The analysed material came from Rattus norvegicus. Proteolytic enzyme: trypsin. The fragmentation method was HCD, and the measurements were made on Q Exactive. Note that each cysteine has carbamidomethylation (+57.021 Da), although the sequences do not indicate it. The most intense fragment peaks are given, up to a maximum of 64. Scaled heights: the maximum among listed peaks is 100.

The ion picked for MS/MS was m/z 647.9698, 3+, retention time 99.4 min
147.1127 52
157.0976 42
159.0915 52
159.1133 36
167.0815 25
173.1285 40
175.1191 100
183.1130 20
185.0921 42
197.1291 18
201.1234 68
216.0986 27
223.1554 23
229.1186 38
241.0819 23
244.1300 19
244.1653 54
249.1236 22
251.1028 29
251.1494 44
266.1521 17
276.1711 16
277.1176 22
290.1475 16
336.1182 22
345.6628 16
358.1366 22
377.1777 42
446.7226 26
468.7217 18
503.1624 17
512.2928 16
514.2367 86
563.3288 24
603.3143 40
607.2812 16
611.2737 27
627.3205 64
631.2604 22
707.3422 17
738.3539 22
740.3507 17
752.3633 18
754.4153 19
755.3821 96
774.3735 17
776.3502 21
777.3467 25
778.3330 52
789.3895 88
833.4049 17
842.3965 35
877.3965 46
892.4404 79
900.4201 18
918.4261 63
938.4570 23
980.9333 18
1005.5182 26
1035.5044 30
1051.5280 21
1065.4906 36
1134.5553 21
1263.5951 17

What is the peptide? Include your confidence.
FKN(+0.98)EEEVFEWNNEVK [90%]

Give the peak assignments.
  147.1127 y1
  603.3143 y5
  789.3895 y6
  918.4261 y7
  1065.4906 y8
  776.3502 y12^2
  276.1711 b2
  778.3330 b6
  877.3965 b7
  900.4201 y7-18
  358.1366 internal NNE
  503.1624 internal N(+0.98)EEE
  159.0915 W immonium

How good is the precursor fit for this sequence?
Computed m/z 647.9670, giving +4.3 ppm error.

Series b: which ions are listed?
b2, b6 and b7.

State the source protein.
Alpha-aminoadipic semialdehyde dehydrogenase (Aldh7a1, Q64057), residues 438 to 452.

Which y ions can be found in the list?
y1, y5, y6, y7, y8 and y12.